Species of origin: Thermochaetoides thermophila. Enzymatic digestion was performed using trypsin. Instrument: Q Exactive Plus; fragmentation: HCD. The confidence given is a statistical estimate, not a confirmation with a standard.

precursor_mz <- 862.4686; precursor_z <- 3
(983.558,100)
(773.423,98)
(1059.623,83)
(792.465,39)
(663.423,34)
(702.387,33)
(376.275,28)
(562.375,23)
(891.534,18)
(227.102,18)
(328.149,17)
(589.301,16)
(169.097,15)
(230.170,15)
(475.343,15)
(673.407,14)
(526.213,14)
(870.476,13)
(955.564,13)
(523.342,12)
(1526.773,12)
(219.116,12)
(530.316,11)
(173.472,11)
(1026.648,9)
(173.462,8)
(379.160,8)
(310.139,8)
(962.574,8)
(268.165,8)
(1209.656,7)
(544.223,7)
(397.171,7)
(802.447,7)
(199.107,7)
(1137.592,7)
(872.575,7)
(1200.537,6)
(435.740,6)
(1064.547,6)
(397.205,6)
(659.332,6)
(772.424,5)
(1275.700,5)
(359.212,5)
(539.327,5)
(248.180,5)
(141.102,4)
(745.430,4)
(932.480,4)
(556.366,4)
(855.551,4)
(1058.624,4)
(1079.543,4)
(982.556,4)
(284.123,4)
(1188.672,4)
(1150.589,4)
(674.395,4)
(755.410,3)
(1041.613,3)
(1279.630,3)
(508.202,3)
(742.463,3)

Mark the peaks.
y1 376.275; y2 475.343; y3 562.375; y4 663.423; y5 792.465; y6 891.534; y7 962.574; y8 1059.623; y8^2 530.316; y9 1188.672; y10 1275.700; b1 359.212; b3 589.301; b4 702.387; b5 773.423; b6 870.476; b7 983.558; b9 1209.656; b12 1526.773; y8-H2O 1041.613; b5-H2O 755.410; a4 674.395; a5 745.430; a7 955.564; int AP-CO 141.102; int AP 169.097; int PE-CO 199.107; int PE 227.102; int PAV 268.165; int PET-H2O 310.139; int PET 328.149; int EPAV 397.205; int PETSE 544.223; whole tag 230.170

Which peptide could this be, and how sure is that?
(+229.16)-ETELAPLPETSEPAVETSVK(+229.16)
Estimated confidence: 99%